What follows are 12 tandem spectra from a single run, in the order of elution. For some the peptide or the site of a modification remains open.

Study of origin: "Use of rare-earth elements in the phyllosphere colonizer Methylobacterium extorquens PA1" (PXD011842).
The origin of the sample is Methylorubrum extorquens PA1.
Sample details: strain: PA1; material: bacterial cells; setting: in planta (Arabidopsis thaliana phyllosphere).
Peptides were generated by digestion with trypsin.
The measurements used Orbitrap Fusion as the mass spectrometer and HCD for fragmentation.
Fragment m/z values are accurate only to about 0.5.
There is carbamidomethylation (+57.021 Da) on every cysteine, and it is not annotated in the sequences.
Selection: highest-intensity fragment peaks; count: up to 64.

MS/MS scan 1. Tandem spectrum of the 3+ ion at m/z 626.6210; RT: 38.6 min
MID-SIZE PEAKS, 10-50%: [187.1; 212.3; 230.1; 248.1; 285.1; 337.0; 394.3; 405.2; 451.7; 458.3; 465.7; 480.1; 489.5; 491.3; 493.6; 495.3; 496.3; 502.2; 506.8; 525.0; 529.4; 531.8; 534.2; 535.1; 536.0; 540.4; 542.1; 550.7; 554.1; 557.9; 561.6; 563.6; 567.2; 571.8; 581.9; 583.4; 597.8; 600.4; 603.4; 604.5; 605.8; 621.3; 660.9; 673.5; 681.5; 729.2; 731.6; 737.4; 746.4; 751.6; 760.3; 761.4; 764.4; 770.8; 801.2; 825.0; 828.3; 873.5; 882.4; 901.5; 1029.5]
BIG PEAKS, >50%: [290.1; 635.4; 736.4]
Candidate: GGDEGTRLDQLTTEN(deam)DR
Confidence: confident
Molecular formula: C73H120N24O34
Mass error: +0.7 ppm
Precursor neutral mass: 1876.841 Da
Residues whose order the peaks leave open: G5-T6, L8-D9, D16-R17
Fragment assignments: 290.1 y2+ | 405.2 y3+ | 534.2 y4+ | 635.4 y5+ | 736.4 y6+ | 489.5 y8++ | 603.4 y10++ | 681.5 y11++ | 760.3 y13++ | 825.0 y14++ | 882.4 y15++ | 230.1 b3+ | 901.5 b9+ | 1029.5 b10+ | 571.8 b11++ | 751.6 y13-H2O++

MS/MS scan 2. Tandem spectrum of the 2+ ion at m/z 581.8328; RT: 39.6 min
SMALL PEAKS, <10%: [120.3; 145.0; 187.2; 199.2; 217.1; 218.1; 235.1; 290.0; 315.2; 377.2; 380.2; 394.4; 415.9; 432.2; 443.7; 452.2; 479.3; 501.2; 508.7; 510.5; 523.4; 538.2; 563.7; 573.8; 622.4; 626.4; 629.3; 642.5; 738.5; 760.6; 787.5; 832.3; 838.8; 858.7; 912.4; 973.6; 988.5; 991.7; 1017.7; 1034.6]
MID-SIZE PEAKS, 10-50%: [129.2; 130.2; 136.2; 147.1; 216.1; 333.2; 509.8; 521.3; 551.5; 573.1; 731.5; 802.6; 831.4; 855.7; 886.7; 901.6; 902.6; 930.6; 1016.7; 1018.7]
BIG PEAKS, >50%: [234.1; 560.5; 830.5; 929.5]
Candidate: (carb)-TYGRPLVVSK
Confidence: fairly confident
Molecular formula: C52H87N15O15
Mass error: +0.4 ppm
Precursor neutral mass: 1161.651 Da
Residues whose order the peaks leave open: G3-R4, P5-L6
Fragment assignments: 147.1 y1+ | 234.1 y2+ | 333.2 y3+ | 432.2 y4+ | 642.5 y6+ | 855.7 y8+ | 1018.7 y9+ | 509.8 y9++ | 145.0 b1+ | 521.3 b4+ | 731.5 b6+ | 830.5 b7+ | 929.5 b8+ | 1016.7 b9+ | 508.7 b9++ | 129.2 y1-H2O+ | 216.1 y2-H2O+ | 315.2 y3-H2O+ | 290.0 b2-H2O+ | 912.4 b8-NH3+ | 901.6 a8+ | 988.5 a9+ | 573.1 precursor-H2O++ | 136.2 imm. Y | 831.4 b7+ M+1 | 930.6 b8+ M+1 | 1017.7 b9+ M+1

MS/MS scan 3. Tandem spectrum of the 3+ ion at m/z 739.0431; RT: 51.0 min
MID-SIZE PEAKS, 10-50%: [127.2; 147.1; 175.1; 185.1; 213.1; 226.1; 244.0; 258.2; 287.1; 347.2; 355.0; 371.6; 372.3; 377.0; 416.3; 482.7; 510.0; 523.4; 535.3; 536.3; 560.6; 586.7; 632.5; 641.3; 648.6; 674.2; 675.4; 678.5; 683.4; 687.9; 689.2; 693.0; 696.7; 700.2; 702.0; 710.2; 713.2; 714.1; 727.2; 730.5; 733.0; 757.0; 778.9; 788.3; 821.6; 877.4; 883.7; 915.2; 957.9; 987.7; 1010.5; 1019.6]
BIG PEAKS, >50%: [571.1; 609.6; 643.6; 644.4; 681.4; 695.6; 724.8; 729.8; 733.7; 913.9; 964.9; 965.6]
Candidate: (carb)-MITGQEKPDGGRIEVGETVR
Confidence: doubtful
Precursor neutral mass: 2214.107 Da
Fragment assignments: 586.7 y11++ | 693.0 y13++ | 757.0 y14++ | 821.6 y15++ | 913.9 y17++ | 964.9 y18++ | 643.6 y18+++ | 416.3 b7++ | 147.1 a1+ | 175.1 y1+ or b1+ | 681.4 y19+++ or b19+++

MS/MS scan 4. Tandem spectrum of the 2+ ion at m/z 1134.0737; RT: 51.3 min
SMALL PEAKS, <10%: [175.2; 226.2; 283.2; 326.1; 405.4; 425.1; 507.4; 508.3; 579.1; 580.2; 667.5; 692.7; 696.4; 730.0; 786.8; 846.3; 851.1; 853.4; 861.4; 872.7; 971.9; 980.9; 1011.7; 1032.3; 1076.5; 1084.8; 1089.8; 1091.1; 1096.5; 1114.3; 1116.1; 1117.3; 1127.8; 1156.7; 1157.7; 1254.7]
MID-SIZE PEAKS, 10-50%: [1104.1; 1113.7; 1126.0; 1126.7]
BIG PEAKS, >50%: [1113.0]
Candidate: (carb)-GPQVTAVNSVDTSTAEAAPPRR
Confidence: doubtful
Precursor neutral mass: 2266.133 Da
Fragment assignments: 175.2 y1+ | 667.5 y6+ | 1156.7 y11+ | 579.1 y11++ | 326.1 b3+ | 1126.0 precursor-NH3++

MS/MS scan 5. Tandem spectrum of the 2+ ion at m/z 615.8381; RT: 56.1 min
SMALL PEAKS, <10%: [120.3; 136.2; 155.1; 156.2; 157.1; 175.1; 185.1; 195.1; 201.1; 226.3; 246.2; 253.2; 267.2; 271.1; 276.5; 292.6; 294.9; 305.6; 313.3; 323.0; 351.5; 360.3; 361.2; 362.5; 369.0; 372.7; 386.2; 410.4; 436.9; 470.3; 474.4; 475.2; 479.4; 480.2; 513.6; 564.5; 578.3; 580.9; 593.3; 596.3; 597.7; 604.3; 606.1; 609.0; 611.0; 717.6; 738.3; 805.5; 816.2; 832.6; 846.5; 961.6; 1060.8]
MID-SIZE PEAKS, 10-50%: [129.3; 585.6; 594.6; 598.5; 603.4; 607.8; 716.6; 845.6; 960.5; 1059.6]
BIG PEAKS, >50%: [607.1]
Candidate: (carb)-KVDELELSVR
Confidence: fairly confident
Molecular formula: C52H91N15O19
Mass error: +0.1 ppm
Organism: Methylorubrum extorquens
Precursor neutral mass: 1229.662 Da
Residues whose order the peaks leave open: S8-V9
Fragment assignments: 175.1 y1+ | 361.2 y3+ | 474.4 y4+ | 603.4 y5+ | 716.6 y6+ | 845.6 y7+ | 960.5 y8+ | 1059.6 y9+ | 271.1 b2+ | 386.2 b3+ | 253.2 b2-H2O+ | 607.1 precursor-H2O++ | 607.8 precursor-NH3++ | 475.2 y4+ M+1 | 604.3 y5+ M+1 | 717.6 y6+ M+1 | 846.5 y7+ M+1 | 961.6 y8+ M+1 | 1060.8 y9+ M+1

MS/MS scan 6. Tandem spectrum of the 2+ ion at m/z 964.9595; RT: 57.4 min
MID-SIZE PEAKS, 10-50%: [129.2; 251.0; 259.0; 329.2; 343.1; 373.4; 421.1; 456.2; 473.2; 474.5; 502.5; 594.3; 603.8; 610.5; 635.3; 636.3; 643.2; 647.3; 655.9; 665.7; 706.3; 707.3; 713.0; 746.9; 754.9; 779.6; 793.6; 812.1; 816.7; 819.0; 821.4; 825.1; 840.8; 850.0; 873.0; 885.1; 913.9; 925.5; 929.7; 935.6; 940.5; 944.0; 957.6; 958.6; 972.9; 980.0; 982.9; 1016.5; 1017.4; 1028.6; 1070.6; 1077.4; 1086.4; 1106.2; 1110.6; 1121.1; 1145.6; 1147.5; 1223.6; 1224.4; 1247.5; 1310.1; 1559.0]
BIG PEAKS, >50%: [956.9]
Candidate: (carb)-TNITEEQLHNAPEFSR
Confidence: doubtful
Precursor neutral mass: 1927.904 Da
Fragment assignments: 635.3 y5+ | 706.3 y6+ | 957.6 y8+ | 1070.6 y9+ | 779.6 y13++ | 259.0 b2+ | 473.2 b4+ | 1223.6 b10+ | 940.5 y8-NH3+ | 456.2 b4-NH3+ | 956.9 precursor-NH3++

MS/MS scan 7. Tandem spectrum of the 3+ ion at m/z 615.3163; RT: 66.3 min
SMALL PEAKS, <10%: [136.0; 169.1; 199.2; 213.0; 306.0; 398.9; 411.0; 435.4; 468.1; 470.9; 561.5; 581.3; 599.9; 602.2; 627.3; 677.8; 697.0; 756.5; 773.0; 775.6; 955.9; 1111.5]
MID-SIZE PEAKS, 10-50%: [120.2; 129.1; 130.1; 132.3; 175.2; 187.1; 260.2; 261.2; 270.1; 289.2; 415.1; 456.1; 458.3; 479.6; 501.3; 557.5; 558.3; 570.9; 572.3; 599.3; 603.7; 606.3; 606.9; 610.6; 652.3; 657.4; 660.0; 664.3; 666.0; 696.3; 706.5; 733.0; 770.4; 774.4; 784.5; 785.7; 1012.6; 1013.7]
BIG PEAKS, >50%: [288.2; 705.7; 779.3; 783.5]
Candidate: TWFPN(deam)GKNDPEVGLIR
Confidence: fairly confident
Molecular formula: C84H126N22O25
Mass error: +0.3 ppm
Precursor neutral mass: 1842.927 Da
Residues whose order the peaks leave open: T1-F3, P4-N5, G6-K7, N8-D9, P10-E11, G13-I15
Fragment assignments: 175.2 y1+ | 458.3 y4+ | 557.5 y5+ | 783.5 y7+ | 1012.6 y9+ | 599.3 y11++ | 705.7 y13++ | 470.9 y13+++ | 260.2 a2+ | 288.2 b2+ or y2+ | 570.9 y10++ or b10-H2O++ | 779.3 y14++ or b14++ | 120.2 imm. F | 784.5 y7+ M+1 | 1013.7 y9+ M+1

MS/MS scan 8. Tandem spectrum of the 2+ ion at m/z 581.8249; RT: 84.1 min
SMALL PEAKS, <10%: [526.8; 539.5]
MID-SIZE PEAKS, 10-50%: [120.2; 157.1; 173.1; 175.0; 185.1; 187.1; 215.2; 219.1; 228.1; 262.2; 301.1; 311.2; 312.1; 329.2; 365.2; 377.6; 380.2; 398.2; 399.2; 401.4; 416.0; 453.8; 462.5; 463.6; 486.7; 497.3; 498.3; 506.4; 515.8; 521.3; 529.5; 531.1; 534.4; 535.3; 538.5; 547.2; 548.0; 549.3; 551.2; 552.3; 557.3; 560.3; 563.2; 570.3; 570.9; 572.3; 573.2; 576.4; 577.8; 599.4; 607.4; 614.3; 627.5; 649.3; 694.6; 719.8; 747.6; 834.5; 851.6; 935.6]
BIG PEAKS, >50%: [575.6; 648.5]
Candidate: (carb)-ALTSVVSLSSR
Confidence: fairly confident
Molecular formula: C48H87N15O18
Mass error: -0.1 ppm
Precursor neutral mass: 1161.635 Da
Residues whose order the peaks leave open: A1-L2, L8-S9, S10-R11
Fragment assignments: 262.2 y2+ | 462.5 y4+ | 549.3 y5+ | 648.5 y6+ | 747.6 y7+ | 834.5 y8+ | 935.6 y9+ | 228.1 b2+ | 329.2 b3+ | 614.3 b6+ | 157.1 y1-H2O+ | 311.2 b3-H2O+ | 398.2 b4-H2O+ | 497.3 b5-H2O+ | 301.1 a3+ | 498.3 b5-H2O+ M+1 | 649.3 y6+ M+1

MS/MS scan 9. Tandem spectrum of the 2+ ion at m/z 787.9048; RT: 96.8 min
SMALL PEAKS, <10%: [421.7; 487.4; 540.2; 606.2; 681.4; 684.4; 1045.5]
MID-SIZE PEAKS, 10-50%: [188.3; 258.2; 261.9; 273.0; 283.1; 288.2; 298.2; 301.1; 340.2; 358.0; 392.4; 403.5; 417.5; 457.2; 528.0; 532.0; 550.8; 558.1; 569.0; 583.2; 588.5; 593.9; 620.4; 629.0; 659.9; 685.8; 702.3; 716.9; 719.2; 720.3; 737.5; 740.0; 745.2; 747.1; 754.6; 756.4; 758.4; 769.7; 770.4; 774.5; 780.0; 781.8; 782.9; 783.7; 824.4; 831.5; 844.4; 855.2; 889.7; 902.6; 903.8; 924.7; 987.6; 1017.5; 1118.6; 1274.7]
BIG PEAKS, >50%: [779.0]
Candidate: (carb)-GSLGVTDAESVLDLR
Confidence: fairly confident
Molecular formula: C65H111N19O26
Mass error: +0.2 ppm
Organism: Methylorubrum extorquens
Precursor neutral mass: 1573.795 Da
Residues whose order the peaks leave open: G1-S2, S10-D13, L14-R15
Fragment assignments: 288.2 y2+ | 702.3 y6+ | 831.5 y7+ | 902.6 y8+ | 1017.5 y9+ | 1118.6 y10+ | 1274.7 y12+ | 188.3 b2+ | 301.1 b3+ | 358.0 b4+ | 457.2 b5+ | 684.4 y6-H2O+ | 283.1 b3-H2O+ | 340.2 b4-H2O+ | 540.2 b6-H2O+ | 273.0 a3+ | 779.0 precursor-H2O++

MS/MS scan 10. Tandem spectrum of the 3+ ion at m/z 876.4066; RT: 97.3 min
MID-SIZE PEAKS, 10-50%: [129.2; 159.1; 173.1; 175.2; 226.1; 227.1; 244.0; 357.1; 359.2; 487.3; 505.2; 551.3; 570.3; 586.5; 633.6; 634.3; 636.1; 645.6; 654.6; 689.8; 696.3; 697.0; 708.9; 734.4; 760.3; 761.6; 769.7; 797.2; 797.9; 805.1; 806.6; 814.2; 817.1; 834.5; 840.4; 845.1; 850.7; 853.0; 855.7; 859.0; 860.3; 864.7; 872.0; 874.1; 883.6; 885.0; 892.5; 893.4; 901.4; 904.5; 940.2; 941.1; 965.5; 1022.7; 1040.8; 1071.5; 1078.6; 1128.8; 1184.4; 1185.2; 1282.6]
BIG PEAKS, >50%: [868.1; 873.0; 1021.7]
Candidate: (carb)-SLQDVYLDELKDSWSANDQMAR
Confidence: leaning
Precursor neutral mass: 2626.198 Da
Fragment assignments: 175.2 y1+ | 505.2 y4+ | 734.4 y6+ | 805.1 y7+ | 892.5 y8+ | 1078.6 y9+ | 761.6 y13++ | 883.6 y15++ | 940.2 y16++ | 1021.7 y17++ | 1071.5 y18++ | 1128.8 y19++ | 244.0 b2+ | 487.3 b4+ | 586.5 b5+ | 868.1 b14++ | 359.2 y3-H2O+ | 226.1 b2-H2O+ | 834.5 a7+ | 159.1 imm. W | 893.4 y8+ M+1

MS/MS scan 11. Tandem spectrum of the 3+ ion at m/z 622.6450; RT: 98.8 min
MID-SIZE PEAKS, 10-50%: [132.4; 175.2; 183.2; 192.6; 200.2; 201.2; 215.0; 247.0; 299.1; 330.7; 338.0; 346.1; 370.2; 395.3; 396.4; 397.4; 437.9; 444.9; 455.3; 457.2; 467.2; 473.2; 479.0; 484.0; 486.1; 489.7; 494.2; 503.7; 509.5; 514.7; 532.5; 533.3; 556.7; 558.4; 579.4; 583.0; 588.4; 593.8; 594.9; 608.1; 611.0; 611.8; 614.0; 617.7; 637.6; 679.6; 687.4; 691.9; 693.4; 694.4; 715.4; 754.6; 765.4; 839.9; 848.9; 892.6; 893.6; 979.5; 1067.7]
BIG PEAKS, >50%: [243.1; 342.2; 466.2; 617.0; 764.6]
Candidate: (carb)-AQVMDVLSSQANLAGYR
Confidence: fairly confident
Molecular formula: C78H128N24O27S
Mass error: +1.6 ppm
Precursor neutral mass: 1864.913 Da
Residues whose order the peaks leave open: A1-Q2, L7-S8, Q10-A11, G15-Y16
Fragment assignments: 175.2 y1+ | 395.3 y3+ | 466.2 y4+ | 579.4 y5+ | 693.4 y6+ | 892.6 y8+ | 979.5 y9+ | 243.1 b2+ | 342.2 b3+ | 473.2 b4+ | 588.4 b5+ | 687.4 b6+ | 691.9 b13-H2O++ | 215.0 a2+ | 764.6 y7+ or b15++ | 617.0 precursor-H2O+++ | 467.2 y4+ M+1

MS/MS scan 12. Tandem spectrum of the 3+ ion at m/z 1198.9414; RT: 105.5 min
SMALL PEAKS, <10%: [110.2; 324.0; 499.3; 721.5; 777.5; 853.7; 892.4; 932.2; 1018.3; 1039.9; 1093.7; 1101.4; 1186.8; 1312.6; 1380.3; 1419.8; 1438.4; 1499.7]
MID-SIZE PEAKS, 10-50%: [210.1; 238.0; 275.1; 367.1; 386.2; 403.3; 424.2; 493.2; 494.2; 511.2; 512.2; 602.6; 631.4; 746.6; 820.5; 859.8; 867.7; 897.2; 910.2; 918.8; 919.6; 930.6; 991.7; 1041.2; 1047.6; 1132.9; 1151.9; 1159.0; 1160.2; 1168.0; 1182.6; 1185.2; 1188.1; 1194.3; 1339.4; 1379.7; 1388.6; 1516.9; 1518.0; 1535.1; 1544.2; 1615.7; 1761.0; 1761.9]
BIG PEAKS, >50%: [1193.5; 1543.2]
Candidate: (carb)-GHEGSPLVVGNIMYVHTPFPNIVYALDLDQGAK
Confidence: fairly confident
Molecular formula: C163H248N42O48S
Mass error: +1.3 ppm
Precursor neutral mass: 3593.802 Da
Residues whose order the peaks leave open: G1-H2, P6-L7, V9-I12, M13-H16, P18-F19, N21-V23, A25-D27, L28-D29, G31-K33
Fragment assignments: 275.1 y3+ | 403.3 y4+ | 631.4 y6+ | 930.6 y9+ | 1093.7 y10+ | 1419.8 y13+ | 1516.9 y14+ | 1761.0 y16+ | 1388.6 y25++ | 1543.2 y28++ | 238.0 b2+ | 367.1 b3+ | 424.2 b4+ | 511.2 b5+ | 721.5 b7+ | 820.5 b8+ | 602.6 b12++ | 867.7 b16++ | 1039.9 b19++ | 386.2 y4-NH3+ | 493.2 b5-H2O+ | 1186.8 b12-NH3+ | 210.1 a2+ | 110.2 imm. H | 1518.0 y14+ M+1